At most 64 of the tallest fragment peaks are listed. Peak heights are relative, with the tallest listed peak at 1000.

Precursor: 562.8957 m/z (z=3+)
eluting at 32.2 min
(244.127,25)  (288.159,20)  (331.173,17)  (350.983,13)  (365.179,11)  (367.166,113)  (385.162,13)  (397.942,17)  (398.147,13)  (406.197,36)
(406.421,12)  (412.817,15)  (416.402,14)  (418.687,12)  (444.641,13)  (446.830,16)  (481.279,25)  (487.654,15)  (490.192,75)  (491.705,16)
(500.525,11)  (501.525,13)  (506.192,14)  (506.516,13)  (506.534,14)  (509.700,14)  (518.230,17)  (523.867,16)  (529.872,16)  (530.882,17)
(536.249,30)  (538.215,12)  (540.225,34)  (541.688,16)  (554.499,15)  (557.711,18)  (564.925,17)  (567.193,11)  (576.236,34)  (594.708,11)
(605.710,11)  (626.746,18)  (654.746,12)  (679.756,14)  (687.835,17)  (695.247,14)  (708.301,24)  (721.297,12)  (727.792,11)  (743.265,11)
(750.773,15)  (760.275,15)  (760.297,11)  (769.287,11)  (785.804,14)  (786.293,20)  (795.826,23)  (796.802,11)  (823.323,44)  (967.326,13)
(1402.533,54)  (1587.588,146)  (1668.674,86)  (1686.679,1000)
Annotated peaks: [(536.25, "y4"), (708.30, "y6 +GD"), (823.32, "y7 +D"), (1402.53, "y12"), (1587.59, "y14 +AN"), (529.87, "y14^3"), (481.28, "b5"), (518.23, "y4-H2O"), (594.71, "y10-H2O^2"), (785.80, "y14-NH3^2"), (365.18, "b4-NH3"), (1686.68, "prec")]
Putative peptide: VANPVVDMDGDEMTR, carrying a calcium ion in place of two protons (+37.947 Da) at an undetermined site (toss-up)
Precursor neutral mass: 1685.665 Da

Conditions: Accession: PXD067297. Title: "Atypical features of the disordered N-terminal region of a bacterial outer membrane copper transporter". This one is from Caulobacter vibrioides NA1000. Recorded for this sample: strain: NA1000; medium: PYE. Proteins were cut into peptides with trypsin. Run on timsTOF Pro.